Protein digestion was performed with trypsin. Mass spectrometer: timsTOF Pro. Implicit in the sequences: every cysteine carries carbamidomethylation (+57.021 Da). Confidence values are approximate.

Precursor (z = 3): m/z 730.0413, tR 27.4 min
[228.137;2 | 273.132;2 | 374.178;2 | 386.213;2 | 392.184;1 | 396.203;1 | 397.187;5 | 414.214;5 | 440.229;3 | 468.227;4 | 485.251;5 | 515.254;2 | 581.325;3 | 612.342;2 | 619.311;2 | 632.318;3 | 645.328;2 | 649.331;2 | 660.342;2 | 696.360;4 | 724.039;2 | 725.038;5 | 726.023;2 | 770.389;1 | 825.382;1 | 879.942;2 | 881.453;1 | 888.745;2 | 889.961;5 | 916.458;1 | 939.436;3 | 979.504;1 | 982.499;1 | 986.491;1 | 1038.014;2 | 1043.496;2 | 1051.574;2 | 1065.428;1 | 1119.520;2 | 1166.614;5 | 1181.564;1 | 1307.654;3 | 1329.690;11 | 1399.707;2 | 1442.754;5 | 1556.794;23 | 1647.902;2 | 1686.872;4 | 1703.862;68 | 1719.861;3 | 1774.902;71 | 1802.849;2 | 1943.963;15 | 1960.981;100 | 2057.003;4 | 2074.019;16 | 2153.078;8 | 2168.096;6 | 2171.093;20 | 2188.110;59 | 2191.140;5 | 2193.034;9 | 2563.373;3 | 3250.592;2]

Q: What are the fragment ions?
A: 228.137 -> b2; 392.184 -> int. LYD; 396.203 -> b3-H2O; 397.187 -> b3-NH3; 414.214 -> b3; 468.227 -> b4-NH3; 485.251 -> b4; 581.325 -> y5; 632.318 -> b5; 696.360 -> y6; 724.039 -> prec-H2O^3+; 770.389 -> y13-NH3^2+; 1038.014 -> y17^2+; 1051.574 -> y9; 1119.520 -> b9-H2O; 1166.614 -> y10; 1442.754 -> y12; 1556.794 -> y13; 1703.862 -> y14; 1774.902 -> y15; 1943.963 -> y16-NH3; 1960.981 -> y16; 2057.003 -> y17-H2O; 2188.110 -> prec

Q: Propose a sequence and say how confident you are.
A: LNWAFNLYDINKDGYITK
Estimated confidence: almost certain, 99%

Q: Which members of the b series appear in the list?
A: b2, b3, b4 and b5.